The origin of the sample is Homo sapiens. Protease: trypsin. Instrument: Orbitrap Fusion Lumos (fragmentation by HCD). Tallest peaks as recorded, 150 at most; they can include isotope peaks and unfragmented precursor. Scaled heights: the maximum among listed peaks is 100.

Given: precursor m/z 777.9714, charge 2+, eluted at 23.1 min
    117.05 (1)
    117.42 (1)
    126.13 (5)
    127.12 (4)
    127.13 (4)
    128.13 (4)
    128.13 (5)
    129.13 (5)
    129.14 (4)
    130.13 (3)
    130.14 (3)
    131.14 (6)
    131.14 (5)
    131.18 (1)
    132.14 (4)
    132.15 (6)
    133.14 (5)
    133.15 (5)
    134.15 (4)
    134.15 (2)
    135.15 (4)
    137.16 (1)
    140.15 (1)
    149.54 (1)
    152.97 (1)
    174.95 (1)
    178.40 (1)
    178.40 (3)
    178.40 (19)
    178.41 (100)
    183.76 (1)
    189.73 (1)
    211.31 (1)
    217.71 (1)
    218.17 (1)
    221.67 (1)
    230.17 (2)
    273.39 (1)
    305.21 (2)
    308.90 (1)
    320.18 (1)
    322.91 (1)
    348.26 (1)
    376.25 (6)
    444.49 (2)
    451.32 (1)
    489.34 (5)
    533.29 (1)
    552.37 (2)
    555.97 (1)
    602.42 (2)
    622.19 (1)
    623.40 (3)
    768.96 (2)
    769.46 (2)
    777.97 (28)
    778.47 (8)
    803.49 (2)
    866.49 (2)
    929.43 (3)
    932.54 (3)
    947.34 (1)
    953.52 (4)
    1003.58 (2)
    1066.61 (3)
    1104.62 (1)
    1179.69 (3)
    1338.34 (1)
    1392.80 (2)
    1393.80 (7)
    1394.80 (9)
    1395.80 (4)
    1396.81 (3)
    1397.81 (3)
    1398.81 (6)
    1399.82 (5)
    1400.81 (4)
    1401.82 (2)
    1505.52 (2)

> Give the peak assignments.
y1 +K[TMTpro] (451.32) | y2 +T (552.37) | y3 +A (623.40) | y5 +NE (866.49) | y6 +S (953.52) | y7 +L (1066.61) | y8 +I (1179.69) | b1 +[TMTpro]-A (376.25) | b2 +I (489.34) | b3 +L (602.42) | b5 +SN (803.49) | b6 +E (932.54) | b7 +A (1003.58) | b8 +T (1104.62) | a1 (348.26) | precursor-H2O++ (768.96) | precursor++ (777.97) | intact tag (305.21) | reporter ion (126.13) | reporter ion (127.12) | reporter ion (127.13) | reporter ion (128.13) | reporter ion (128.13) | reporter ion (129.13) | reporter ion (129.14) | reporter ion (130.13) | reporter ion (130.14) | reporter ion (131.14) | reporter ion (131.14) | reporter ion (132.14) | reporter ion (132.15) | reporter ion (133.14) | reporter ion (133.15) | reporter ion (134.15) | reporter ion (134.15) | reporter ion (135.15) | precursor-H2O++ isotope (769.46) | precursor++ isotope (778.47)

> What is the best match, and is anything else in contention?
[TMTpro]-AILSNEATK[TMTpro]
Posterior probability: 99%

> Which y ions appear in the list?
y1, y2, y3, y5, y6, y7 and y8.

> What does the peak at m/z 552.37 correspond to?
At m/z 552.37 the ion is y2, which denotes the last 2 residues (TK), charge 1+.

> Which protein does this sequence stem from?
Ubiquitin-like modifier-activating enzyme 6 (UBA6, A0AVT1), residues 831 to 839.